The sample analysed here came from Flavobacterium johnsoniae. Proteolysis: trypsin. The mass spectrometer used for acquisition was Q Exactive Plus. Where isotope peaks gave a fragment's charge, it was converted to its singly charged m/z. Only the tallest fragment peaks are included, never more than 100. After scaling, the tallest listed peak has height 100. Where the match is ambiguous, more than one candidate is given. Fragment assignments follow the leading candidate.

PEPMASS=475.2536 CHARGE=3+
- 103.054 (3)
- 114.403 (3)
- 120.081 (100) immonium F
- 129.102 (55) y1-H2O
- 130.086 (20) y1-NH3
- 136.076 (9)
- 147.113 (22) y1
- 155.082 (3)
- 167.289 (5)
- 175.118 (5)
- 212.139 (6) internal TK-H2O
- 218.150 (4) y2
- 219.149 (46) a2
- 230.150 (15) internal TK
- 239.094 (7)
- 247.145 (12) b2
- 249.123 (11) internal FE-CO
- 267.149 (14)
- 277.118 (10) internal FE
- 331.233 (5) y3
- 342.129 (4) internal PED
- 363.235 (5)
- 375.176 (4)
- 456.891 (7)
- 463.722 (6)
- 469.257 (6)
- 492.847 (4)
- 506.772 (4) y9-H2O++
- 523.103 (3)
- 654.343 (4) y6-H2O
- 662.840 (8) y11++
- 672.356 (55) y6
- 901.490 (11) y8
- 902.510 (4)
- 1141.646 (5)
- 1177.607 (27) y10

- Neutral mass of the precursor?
  That works out to 1422.739 Da: (m/z − 1.00728) × 3.

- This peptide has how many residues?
  12 residues in total.

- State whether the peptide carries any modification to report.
  No.

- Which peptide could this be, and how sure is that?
  VFFETKPEDLAK [99%]

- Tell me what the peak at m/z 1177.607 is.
  The peak at m/z 1177.607 is assigned to y10, which represents the last 10 residues (FETKPEDLAK), charge 1+.

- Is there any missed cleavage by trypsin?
  Zero missed sites.